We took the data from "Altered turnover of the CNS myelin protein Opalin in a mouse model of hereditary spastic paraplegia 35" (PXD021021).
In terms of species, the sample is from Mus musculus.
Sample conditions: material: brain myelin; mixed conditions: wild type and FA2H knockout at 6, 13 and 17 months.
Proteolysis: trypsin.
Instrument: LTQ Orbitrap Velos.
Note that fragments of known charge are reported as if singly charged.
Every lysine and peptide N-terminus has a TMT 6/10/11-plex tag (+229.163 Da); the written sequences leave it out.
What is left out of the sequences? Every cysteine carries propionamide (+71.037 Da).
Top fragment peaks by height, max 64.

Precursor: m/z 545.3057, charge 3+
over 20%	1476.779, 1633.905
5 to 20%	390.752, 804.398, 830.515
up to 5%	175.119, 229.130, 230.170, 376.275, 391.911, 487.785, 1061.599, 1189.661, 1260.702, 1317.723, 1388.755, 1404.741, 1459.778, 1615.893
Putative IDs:
1. AKGN[+0.9840]GSSQAGAAR, 98%
Mods: deamidation on N4 | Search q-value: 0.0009 | Protein's organism: Mus musculus | Measured neutral mass: 1632.895 Da | Order not fixed by the main ion series: A1-N4, G5-S6
Fragment annotation: {"prec": 1633.905, "y9": 804.398, "b4": 830.515, "y1": 175.119, "b10": 1317.723, "b11": 1388.755, "b12": 1459.778, "cleaved tag": 230.170, "b8": 1189.661, "y2-NH3": 229.130, "b9": 1260.702, "b7": 1061.599, "b6^2+": 487.785}